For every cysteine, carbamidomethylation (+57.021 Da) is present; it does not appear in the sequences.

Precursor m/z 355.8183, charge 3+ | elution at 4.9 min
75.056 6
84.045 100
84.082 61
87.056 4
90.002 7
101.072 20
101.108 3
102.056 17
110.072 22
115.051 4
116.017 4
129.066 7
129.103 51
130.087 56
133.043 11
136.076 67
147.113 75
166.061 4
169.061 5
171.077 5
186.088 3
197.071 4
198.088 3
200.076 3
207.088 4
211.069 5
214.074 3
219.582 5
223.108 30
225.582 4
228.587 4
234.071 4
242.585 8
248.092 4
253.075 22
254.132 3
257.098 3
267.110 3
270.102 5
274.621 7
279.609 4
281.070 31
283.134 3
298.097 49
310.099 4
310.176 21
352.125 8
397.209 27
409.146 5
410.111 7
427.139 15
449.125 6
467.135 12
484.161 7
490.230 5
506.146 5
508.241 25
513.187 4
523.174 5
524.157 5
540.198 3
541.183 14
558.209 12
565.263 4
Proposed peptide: CHEGGQSYK
Posterior probability: 99%
Mods: only the fixed ones
Chemical formula: C43H64N14O16S
Error: -1.4 ppm
Source protein: Fibronectin (Fn1, P11276)
Order not fixed by the main ion series: C1-H2
Fragment annotation: y1 +K 147.113, y2 +Y 310.176, y3 +S 397.209, b2 +CH 298.097, b3 +E 427.139, b3²⁺ 214.074, b4 +G 484.161, b4²⁺ 242.585, b5 +G 541.183, y1-H2O 129.103, y1-NH3 130.087, y4-NH3 508.241, y4-H2O²⁺ 254.132, y5-NH3 565.263, y5-NH3²⁺ 283.134, b5-H2O 523.174, a1 133.043, a2 270.102, a5 513.187, internal GG-CO 87.056, internal GG 115.051, internal GQ 186.088, internal HE 267.110, Imm-E-H2O 84.045, Imm-K-NH3 84.082, Imm-Q 101.072, Imm-K 101.108, Imm-E 102.056, Imm-H 110.072, Imm-Y 136.076

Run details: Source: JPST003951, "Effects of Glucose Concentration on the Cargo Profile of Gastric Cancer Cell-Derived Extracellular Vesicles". Sample species: Mus musculus. Sample details: strain: GAN-KP gastric cancer cells; material: extracellular vesicles from conditioned medium. Digest: trypsin. The spectra were recorded on Q Exactive.